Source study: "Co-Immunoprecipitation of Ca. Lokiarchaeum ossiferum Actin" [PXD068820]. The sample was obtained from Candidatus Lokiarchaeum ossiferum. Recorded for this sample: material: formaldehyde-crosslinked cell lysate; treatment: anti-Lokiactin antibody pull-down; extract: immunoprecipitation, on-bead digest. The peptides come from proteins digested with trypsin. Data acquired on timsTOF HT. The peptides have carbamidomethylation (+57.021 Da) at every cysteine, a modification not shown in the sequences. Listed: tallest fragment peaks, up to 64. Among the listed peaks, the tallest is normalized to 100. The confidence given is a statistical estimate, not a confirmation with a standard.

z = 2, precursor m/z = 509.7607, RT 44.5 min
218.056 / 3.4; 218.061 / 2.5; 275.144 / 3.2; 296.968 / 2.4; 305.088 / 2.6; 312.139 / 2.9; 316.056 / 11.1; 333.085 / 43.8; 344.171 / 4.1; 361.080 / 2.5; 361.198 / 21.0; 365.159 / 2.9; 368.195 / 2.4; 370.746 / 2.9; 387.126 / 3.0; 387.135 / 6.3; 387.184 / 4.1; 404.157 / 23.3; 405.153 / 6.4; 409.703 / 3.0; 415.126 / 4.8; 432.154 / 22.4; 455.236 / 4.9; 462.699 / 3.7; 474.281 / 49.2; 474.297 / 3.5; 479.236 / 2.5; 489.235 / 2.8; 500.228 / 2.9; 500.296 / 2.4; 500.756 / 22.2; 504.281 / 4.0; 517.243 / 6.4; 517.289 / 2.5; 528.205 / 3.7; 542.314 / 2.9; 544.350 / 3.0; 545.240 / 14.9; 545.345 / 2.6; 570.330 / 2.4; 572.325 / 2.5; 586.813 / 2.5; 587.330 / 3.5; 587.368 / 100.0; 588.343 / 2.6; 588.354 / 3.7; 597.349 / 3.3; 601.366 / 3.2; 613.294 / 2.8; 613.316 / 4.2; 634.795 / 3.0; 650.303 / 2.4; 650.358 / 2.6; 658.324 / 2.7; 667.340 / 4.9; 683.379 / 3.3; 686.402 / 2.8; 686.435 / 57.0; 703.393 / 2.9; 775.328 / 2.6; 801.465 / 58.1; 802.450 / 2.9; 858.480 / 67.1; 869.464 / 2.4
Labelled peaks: 361.198 = y_2 +WR; 474.281 = y_3 +L; 587.368 = y_4 +L; 686.435 = y_5 +V; 801.465 = y_6 +D; 858.480 = y_7 +G; 218.061 = b_2 +CG; 333.085 = b_3 +D; 432.154 = b_4 +V; 545.240 = b_5 +L; 658.324 = b_6 +L; 344.171 = y_2-NH3; 570.330 = y_4-NH3; 305.088 = a_3; 404.157 = a_4; 517.243 = a_5; 500.756 = precursor-H2O 2+
Call: CGDVLLWR
Reliability: 99%
Elemental formula: C45H71N13O12S
Backbone bonds with an ion: 6 of 7
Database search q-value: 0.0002
From protein: Small zinc finger protein HVO-2753-like zinc-binding pocket domain-containing protein (NEF87_002356, A0ABY6HRM1)
Protein's organism: Candidatus Lokiarchaeum
Neutral mass: 1017.507 Da